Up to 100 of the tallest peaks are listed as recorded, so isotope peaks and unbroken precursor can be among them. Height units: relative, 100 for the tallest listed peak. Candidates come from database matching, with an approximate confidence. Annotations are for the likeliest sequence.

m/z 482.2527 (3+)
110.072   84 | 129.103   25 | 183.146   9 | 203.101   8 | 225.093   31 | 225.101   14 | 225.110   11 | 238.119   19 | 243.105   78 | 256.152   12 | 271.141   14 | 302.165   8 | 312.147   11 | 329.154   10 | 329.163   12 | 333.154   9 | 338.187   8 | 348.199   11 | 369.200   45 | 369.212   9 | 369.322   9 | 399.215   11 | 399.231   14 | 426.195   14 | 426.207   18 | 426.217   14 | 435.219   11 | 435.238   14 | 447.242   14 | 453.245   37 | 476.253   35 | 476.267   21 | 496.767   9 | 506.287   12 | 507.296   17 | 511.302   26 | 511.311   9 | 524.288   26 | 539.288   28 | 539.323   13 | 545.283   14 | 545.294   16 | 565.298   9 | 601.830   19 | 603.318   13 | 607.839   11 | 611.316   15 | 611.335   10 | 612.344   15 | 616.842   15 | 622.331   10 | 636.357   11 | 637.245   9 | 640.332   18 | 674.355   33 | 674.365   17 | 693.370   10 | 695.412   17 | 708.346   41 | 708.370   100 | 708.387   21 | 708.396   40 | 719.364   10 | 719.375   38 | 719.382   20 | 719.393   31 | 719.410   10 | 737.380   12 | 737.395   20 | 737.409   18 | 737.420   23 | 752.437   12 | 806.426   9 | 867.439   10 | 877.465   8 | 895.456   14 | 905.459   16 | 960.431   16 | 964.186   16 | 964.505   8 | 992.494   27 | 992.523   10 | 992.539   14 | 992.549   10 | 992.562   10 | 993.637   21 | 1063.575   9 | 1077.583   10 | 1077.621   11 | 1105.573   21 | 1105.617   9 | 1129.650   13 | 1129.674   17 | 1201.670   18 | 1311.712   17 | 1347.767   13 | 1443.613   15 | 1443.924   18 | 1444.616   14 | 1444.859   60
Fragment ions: y2 at 243.105; y4 at 453.245; y5 at 524.288; y6 at 611.316; y7 at 708.370; y12^2 at 616.842; y13^2 at 674.355; b4 at 426.207; b5 at 539.288; b6 at 636.357; b7 at 737.395; b7^2 at 369.200; b10 at 992.523; b10^2 at 496.767; b11^2 at 545.283; b12^2 at 601.830; y2-H2O at 225.101; y3-H2O at 338.187; y4-H2O at 435.238; y5-H2O at 506.287; y12-H2O^2 at 607.839; b7-H2O at 719.382; a5 at 511.302; parent-H2O^3 at 476.253; internal DGR at 329.154; internal PLH at 348.199; internal SAPL at 369.212; internal PSAPLH at 603.318; imm H at 110.072
Proposed sequence: PDGRLPTPSAPLHS, probability 99%
Modifications: none
Calculated monoisotopic mass: 1443.7470 Da
Precursor mass error: -7.4 ppm
Matched intensity: 40%
Residues whose order the peaks leave open: G3-R4, H13-S14

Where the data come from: The sample was sourced from Homo sapiens. Recorded for this sample: run type: fraction series; strain: IHW09004; material: HLA-homozygous B lymphoblastoid cells; medium: RPMI with 15% fetal bovine serum and sodium pyruvate; extract: HLA-DQ-bound peptides (SPVL3 antibody affinity eluate); fraction: RP-HPLC fraction 18. Protease treatment was omitted before the peptides were measured. Spectra were acquired on TripleTOF 5600.